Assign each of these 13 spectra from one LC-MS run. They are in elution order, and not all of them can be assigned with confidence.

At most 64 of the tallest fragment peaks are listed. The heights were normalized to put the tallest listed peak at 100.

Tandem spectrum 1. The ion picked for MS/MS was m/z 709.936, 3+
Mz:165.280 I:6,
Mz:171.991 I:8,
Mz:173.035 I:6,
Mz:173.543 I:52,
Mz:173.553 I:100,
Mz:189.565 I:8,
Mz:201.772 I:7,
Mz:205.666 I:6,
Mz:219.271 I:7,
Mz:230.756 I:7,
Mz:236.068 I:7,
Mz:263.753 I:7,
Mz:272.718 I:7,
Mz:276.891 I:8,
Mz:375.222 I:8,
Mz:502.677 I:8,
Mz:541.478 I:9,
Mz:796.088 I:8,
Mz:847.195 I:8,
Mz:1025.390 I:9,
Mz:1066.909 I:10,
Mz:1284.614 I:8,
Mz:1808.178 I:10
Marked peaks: none made
Match: unassigned
Neutral mass: 2126.786 Da

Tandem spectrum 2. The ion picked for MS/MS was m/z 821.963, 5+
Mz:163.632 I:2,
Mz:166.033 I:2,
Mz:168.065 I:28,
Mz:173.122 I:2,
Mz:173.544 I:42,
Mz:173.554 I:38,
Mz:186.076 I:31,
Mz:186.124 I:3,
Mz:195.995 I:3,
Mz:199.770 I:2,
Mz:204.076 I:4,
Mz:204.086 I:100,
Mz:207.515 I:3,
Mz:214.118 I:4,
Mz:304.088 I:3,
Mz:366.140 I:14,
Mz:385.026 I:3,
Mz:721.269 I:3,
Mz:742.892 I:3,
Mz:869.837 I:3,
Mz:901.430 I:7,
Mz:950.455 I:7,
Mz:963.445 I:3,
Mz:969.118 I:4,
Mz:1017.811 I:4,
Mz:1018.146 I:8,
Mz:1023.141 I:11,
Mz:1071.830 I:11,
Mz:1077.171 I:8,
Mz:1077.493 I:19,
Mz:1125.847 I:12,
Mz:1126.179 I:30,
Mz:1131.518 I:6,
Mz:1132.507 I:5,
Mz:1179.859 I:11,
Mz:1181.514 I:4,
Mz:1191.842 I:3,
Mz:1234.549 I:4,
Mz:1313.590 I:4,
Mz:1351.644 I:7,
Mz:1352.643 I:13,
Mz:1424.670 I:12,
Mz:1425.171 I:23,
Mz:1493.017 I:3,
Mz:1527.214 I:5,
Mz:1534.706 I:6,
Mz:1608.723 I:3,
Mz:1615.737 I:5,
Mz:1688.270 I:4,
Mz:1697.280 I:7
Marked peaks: none made
Match: unidentified
Neutral mass: 4104.779 Da

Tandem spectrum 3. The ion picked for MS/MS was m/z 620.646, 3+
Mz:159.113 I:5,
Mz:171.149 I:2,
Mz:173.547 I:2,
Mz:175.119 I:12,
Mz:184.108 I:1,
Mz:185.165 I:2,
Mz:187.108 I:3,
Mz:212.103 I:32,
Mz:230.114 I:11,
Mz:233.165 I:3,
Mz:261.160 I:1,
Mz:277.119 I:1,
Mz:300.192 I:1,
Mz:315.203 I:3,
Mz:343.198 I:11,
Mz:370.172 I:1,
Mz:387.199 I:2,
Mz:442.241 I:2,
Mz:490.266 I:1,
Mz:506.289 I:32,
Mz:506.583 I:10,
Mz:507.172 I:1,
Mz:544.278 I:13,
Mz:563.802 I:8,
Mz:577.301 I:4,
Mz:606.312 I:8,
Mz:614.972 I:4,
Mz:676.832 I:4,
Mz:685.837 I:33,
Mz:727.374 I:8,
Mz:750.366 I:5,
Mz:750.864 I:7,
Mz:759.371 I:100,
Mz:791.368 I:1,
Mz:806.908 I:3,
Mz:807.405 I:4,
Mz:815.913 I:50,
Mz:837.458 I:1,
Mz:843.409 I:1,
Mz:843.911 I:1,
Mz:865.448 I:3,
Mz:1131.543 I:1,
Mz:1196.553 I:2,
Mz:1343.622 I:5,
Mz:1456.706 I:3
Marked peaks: 175.119: y(1) +R, 759.371: y(13)(2+), 815.913: y(14)(2+) +L, 544.278: y(14)(3+), 230.114: b(3) +GAT, 343.198: b(4) +L, 843.409: b(16)(2+), 750.366: y(13)-H2O(2+), 750.864: y(13)-NH3(2+), 806.908: y(14)-H2O(2+), 807.405: y(14)-NH3(2+), 212.103: b(3)-H2O, 315.203: a(4), 614.972: prec-NH3(3+), 843.911: b(16)(2+) M+1
Match: GATLPHSLKSYSQDEAR
Chance of being right: 85%
Close rivals: other (confidence 15%)
Matched intensity: 63%
Neutral mass: 1858.916 Da
Residues the ladder does not order: G1-T3, P5-A16

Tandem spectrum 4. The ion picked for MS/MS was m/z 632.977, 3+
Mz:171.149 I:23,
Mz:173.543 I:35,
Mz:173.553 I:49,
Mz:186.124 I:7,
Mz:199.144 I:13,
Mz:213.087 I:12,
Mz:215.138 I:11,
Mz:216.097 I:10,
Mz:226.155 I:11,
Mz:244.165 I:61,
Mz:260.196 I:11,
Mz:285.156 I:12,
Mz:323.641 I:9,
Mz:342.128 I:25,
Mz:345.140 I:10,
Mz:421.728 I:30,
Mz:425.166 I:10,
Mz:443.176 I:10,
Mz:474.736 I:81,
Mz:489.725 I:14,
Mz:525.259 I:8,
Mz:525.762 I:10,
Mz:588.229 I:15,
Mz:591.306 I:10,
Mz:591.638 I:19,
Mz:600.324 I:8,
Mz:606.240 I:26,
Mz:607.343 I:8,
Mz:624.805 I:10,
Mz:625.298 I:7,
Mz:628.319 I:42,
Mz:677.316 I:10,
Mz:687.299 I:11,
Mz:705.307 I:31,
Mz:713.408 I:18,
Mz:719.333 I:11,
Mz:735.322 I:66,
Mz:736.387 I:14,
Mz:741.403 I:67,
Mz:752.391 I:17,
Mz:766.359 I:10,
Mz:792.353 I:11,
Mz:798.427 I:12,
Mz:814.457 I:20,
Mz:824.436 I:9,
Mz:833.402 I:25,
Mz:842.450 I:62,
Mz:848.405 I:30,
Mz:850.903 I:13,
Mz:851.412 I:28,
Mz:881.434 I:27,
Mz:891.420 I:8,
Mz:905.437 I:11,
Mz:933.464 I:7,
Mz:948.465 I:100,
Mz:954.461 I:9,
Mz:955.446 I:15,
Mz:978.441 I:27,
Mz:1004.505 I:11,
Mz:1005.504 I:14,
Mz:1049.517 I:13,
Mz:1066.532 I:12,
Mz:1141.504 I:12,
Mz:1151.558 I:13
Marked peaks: none made
Match: no reliable match
Neutral mass: 1895.909 Da

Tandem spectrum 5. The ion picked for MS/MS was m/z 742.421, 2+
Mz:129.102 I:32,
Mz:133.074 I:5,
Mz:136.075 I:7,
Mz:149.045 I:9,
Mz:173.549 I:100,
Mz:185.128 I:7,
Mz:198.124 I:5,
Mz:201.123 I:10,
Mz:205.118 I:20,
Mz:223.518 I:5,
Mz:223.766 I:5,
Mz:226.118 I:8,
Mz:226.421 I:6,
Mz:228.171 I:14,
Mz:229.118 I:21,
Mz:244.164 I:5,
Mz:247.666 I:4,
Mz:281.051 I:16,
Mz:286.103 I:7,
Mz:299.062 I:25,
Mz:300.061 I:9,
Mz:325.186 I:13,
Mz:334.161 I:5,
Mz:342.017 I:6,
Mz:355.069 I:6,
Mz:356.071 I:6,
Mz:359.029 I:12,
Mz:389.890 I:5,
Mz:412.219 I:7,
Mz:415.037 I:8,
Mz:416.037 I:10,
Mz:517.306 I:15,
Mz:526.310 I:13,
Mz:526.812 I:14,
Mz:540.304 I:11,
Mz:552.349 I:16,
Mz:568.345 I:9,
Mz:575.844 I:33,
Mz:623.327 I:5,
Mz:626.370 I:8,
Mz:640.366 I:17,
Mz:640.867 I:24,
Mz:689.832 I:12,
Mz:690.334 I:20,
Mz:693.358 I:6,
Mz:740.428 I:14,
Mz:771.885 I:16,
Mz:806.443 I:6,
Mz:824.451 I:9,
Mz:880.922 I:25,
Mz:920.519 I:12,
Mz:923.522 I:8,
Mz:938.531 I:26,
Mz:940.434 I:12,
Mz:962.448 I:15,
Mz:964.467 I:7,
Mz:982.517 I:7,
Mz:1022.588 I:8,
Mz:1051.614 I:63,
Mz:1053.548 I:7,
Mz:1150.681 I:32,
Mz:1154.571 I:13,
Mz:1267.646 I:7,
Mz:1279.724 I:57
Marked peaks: none made
Match: no confident match
Neutral mass: 1482.827 Da

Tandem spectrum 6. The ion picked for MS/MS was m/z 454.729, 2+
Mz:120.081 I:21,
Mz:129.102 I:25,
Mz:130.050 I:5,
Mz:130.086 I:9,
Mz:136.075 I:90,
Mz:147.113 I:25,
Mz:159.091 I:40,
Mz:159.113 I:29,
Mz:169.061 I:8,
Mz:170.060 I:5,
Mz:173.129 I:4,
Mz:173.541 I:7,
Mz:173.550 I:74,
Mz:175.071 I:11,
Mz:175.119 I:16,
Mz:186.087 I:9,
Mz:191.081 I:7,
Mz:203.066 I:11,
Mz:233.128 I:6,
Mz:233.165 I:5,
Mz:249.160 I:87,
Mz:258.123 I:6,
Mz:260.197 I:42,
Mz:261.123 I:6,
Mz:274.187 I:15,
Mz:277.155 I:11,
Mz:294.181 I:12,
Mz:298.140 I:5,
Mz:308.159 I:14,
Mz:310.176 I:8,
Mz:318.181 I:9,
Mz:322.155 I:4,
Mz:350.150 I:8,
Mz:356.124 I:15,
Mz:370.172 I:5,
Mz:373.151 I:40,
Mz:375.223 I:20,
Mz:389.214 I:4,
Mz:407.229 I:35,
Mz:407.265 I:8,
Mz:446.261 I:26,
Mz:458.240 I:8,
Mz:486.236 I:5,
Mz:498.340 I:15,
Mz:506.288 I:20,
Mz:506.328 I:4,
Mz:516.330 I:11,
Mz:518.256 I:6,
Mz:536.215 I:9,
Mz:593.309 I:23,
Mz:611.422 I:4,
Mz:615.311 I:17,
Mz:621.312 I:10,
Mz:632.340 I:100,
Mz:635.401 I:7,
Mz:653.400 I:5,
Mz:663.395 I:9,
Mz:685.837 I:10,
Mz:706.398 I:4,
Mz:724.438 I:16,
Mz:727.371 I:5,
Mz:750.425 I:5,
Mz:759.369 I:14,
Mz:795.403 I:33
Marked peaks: 147.113: y(1) +K, 310.176: y(2) +Y, 407.229: y(3) +P, 593.309: y(4) +W, 706.398: y(5) +L, 203.066: b(2) +DS, 129.102: y(1)-H2O, 130.086: y(1)-NH3, 298.140: b(3)-H2O, 175.071: a(2), 136.075: imm. Y, 159.091: imm. W
Match: DSLWPYK
Chance of being right: 85%
Close rivals: other (confidence 15%)
Matched intensity: 25%
From protein: Deoxynucleoside triphosphate triphosphohydrolase SAMHD1 (Samhd1, Q60710)
Neutral mass: 907.443 Da
Residues the ladder does not order: D1-S2
Probably co-isolated: LYWADLK (2+), giving 260.197: y(2), 277.155: b(2), 375.223: y(3), 446.261: y(4), 632.340: y(5), 795.403: y(6)

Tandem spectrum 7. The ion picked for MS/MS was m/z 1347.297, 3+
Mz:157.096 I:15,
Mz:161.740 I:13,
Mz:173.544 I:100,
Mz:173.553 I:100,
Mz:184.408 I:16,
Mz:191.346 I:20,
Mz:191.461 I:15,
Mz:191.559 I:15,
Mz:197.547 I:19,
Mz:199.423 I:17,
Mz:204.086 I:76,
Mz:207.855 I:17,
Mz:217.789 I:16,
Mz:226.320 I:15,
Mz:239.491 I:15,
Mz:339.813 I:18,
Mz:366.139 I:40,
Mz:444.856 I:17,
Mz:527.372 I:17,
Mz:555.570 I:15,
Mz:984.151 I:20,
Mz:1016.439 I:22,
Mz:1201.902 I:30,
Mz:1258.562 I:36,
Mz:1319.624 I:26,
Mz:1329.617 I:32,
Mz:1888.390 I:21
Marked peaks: none made
Match: unidentified
Neutral mass: 4038.869 Da

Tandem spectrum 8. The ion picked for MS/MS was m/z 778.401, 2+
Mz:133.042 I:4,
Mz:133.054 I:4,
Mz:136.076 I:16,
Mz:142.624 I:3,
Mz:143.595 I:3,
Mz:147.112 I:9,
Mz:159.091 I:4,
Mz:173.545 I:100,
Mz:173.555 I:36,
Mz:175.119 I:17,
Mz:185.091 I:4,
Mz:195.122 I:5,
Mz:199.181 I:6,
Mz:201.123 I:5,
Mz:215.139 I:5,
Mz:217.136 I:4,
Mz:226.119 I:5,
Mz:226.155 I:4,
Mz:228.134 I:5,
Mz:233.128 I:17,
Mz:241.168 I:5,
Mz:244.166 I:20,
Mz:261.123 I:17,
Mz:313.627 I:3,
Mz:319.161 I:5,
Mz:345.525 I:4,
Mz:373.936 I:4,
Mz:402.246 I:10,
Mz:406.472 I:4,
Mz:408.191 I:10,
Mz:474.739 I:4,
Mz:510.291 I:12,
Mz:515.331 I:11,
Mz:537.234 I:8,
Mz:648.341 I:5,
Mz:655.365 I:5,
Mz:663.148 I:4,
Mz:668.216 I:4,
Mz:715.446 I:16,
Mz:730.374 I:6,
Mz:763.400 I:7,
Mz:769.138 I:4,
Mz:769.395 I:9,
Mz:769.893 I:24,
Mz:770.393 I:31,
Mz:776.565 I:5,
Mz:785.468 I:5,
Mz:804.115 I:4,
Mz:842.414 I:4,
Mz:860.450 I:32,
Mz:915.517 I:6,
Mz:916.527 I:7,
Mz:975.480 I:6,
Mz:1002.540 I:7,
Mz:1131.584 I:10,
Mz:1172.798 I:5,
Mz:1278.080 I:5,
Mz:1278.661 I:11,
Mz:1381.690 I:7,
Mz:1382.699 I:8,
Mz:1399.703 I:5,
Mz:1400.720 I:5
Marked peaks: none made
Match: unidentified
Neutral mass: 1554.787 Da

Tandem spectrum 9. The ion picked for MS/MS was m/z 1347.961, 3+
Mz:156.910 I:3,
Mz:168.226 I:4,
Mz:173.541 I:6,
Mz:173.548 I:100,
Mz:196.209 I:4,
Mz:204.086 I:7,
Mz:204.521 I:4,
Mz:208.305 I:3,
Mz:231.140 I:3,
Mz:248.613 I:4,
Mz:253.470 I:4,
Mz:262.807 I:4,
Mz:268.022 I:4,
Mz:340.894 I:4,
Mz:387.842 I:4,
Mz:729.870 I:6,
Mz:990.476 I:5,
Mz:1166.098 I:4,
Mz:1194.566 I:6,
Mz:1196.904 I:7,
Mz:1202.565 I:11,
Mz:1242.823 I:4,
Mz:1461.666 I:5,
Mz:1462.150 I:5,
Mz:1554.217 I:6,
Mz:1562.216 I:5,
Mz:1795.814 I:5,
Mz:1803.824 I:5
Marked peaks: none made
Match: no confident match
Neutral mass: 4040.861 Da

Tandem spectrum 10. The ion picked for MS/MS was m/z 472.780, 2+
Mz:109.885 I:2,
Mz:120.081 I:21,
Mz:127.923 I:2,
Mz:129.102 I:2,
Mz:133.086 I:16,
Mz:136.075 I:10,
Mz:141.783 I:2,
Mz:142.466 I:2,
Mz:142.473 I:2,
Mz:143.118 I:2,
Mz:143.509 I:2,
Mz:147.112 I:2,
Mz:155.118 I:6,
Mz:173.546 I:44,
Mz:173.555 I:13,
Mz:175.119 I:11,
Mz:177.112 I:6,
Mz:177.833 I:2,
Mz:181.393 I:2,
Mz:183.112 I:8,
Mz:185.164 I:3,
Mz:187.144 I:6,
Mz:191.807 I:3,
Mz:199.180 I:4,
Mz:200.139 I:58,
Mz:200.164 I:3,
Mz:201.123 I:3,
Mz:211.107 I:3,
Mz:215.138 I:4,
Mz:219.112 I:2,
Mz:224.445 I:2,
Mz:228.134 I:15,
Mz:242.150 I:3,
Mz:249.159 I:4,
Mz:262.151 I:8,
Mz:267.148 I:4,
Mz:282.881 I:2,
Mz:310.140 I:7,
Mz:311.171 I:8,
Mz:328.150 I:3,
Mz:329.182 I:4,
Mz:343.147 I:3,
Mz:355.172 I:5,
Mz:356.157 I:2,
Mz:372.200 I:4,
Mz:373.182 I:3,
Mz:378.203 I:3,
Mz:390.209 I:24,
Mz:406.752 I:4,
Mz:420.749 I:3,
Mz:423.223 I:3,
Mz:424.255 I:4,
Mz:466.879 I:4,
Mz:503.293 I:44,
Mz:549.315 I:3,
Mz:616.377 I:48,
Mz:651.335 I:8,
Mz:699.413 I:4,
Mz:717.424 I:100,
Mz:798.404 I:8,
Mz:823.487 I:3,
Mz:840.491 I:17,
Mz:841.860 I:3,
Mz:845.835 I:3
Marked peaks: none made
Match: no reliable match
Neutral mass: 943.545 Da

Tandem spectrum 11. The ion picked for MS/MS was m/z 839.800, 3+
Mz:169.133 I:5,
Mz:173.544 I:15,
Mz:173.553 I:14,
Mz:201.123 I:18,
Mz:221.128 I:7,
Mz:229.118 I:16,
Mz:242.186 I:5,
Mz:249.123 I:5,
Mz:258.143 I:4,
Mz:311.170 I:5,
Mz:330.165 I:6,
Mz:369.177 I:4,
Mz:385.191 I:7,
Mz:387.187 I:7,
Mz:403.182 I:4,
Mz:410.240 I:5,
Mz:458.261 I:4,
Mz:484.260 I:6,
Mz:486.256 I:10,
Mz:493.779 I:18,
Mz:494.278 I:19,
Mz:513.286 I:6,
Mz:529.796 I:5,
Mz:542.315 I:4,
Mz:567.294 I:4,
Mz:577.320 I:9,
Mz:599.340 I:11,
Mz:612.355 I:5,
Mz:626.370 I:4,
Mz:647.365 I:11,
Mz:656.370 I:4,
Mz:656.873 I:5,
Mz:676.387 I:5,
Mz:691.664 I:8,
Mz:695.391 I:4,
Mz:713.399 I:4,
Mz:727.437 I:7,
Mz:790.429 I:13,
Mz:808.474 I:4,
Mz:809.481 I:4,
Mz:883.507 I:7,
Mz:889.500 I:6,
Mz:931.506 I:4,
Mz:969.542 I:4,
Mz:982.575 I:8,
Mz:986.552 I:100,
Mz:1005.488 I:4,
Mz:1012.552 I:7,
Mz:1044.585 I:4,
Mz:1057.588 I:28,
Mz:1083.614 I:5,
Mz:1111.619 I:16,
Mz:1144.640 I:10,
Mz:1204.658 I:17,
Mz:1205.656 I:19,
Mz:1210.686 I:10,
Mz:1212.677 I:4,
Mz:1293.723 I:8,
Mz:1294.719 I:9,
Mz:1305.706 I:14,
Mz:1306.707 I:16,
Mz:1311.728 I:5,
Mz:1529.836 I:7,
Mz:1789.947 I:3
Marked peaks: none made
Match: no reliable match
Neutral mass: 2516.378 Da
Several fragments fit a peptide of similar m/z: VETGVLKPGMVVTFAPVNVTTEVK (3+), giving 229.118: b(2), 330.165: b(3), 387.187: b(4), 486.256: b(5), 577.320: y(5), 599.340: b(6), 676.387: y(6), 727.437: b(7), 790.429: y(7), 889.500: y(8), 986.552: y(9), 1012.552: b(10), 1057.588: y(10), 1111.619: b(11), 1204.658: y(11), 1210.686: b(12), 1305.706: y(12), 1311.728: b(13), 1529.836: b(15)

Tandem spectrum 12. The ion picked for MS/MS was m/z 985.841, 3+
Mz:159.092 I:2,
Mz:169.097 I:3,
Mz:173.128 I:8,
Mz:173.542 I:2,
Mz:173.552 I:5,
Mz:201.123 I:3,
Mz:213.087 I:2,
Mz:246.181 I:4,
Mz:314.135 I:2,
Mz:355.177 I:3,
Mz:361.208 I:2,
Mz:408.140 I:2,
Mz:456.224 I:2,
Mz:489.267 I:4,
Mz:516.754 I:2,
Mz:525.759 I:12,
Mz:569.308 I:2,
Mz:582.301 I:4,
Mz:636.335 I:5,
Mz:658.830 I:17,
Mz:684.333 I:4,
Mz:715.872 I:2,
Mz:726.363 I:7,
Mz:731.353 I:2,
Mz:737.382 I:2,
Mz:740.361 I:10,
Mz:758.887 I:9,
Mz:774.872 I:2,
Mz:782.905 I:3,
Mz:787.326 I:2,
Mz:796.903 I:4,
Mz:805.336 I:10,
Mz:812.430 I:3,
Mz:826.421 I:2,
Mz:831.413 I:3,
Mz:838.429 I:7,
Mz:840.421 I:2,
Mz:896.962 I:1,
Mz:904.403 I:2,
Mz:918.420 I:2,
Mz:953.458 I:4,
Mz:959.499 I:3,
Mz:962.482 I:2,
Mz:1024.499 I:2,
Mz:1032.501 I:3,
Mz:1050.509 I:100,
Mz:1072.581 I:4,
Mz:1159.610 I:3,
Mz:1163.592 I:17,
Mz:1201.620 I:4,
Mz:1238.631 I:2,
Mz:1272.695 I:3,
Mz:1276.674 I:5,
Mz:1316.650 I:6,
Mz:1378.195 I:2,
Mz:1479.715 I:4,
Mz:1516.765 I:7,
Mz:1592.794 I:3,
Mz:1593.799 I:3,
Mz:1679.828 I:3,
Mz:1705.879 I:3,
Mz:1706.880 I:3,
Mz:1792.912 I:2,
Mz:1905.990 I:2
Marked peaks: 246.181: y(2) +VK, 361.208: y(3) +D, 489.267: y(5) +GA, 636.335: y(6) +F, 737.382: y(7) +T, 838.429: y(8) +T, 953.458: y(9) +D, 1050.509: y(10) +P, 525.759: y(10)(2+), 1163.592: y(11) +L, 582.301: y(11)(2+), 1276.674: y(12) +L, 1378.195: y(24)(2+), 201.123: b(2) +SI, 1159.610: b(10), 1272.695: b(11) +I, 1516.765: b(13) +ED, 758.887: b(13)(2+), 1679.828: b(14) +Y, 840.421: b(14)(2+), 1792.912: b(15) +L, 896.962: b(15)(2+), 1905.990: b(16) +L, 1032.501: y(10)-H2O, 516.754: y(10)-H2O(2+), 831.413: b(14)-H2O(2+), 173.128: a(2), 169.097: int(PA), 213.087: int(PD), 314.135: int(PDT), 355.177: int(PAW), 408.140: int(EDY), 456.224: int(PAWT), 569.308: int(PAWTL), 684.333: int(PAWTLD), 159.092: imm. W
Match: SIPAWTLDKFIEDYLLPDTTFGADVK
Chance of being right: 99%
Close rivals: none
Matched intensity: 68%
Neutral mass: 2954.501 Da
Residues the ladder does not order: S1-I2, P3-F10, E12-D13, G22-A23, V25-K26

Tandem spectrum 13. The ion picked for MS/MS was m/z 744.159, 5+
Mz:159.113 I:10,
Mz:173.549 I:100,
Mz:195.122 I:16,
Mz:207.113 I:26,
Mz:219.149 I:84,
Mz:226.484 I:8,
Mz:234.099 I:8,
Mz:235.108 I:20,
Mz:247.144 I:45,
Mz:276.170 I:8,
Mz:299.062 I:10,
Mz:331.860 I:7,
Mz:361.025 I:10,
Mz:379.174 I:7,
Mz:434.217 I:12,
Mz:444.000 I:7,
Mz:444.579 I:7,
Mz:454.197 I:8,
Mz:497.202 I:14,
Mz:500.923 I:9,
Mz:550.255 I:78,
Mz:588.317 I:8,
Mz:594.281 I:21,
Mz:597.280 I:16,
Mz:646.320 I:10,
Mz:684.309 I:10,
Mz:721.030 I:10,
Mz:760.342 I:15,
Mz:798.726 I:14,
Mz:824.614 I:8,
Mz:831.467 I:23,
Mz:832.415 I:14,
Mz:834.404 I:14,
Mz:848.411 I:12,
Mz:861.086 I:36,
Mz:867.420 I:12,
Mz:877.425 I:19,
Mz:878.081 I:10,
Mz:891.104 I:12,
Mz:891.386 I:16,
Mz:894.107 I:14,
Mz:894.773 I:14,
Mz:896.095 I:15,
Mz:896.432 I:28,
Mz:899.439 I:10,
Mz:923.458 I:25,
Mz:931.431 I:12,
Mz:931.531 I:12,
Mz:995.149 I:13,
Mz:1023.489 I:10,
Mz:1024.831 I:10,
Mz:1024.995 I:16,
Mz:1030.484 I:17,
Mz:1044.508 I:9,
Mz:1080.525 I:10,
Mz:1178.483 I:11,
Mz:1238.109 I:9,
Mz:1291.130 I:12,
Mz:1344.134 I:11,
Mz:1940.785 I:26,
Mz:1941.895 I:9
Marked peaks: none made
Match: unknown
Neutral mass: 3715.759 Da

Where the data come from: Sample: Mus musculus. LPS-stimulated macrophage membrane/cytosolic protein extract immunoprecipitated with biotinylated antibodies on streptavidin beads; DTT/iodoacetamide, trypsin digestion, C18 desalting; nanoLC C18 50 cm, 80 min gradient, Orbitrap Fusion Lumos. Sample conditions: material: macrophage protein extract; treatment: LPS stimulation overnight; dose: 500 ng/ml LPS; extract: immunoprecipitation with biotinylated monoclonal antibody. The enzyme used for digestion was trypsin. The instrument in this experiment was Orbitrap Fusion Lumos; ions were fragmented by HCD.